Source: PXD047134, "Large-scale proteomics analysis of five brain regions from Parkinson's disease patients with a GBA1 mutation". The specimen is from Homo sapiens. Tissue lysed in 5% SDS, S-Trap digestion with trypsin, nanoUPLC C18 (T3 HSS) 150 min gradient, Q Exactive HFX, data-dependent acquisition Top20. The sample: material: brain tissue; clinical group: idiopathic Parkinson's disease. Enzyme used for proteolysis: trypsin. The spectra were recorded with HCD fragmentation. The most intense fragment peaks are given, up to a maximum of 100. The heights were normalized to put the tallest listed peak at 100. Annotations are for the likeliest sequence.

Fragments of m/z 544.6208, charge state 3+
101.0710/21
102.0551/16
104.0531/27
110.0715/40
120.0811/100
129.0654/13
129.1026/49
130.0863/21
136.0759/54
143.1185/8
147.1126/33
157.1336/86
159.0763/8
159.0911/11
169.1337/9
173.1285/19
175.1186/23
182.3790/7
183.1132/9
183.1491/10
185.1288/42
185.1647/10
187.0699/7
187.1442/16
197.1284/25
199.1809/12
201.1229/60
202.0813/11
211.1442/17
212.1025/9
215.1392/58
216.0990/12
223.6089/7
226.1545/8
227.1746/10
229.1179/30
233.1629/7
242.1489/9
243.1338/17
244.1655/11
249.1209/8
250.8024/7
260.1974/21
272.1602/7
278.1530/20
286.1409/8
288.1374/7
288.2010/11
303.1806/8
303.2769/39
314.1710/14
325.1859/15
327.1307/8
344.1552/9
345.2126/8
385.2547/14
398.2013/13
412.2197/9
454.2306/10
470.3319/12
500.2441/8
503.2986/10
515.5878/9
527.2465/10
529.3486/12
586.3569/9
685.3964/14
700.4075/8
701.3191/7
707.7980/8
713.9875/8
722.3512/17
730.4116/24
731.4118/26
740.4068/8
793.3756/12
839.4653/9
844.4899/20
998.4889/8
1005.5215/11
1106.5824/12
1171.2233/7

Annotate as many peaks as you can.
immonium E (102.0551) | immonium M (104.0531) | immonium H (110.0715) | immonium F (120.0811) | y1-H2O+ (129.1026) | y1-NH3+ (130.0863) | y1+ (147.1126) | a2+ (157.1336) | b2+ (185.1288) | internal ASL (272.1602) | y2+ (278.1530) | b6++ (314.1710) | y6+ (722.3512) | b7+ (740.4068) | y7+ (793.3756) | b8+ (839.4653) | y9+ (1005.5215) | y10+ (1106.5824)

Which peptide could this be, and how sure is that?
ALFGHTLVASLEDMK
Confidence in the match: near certain, 99%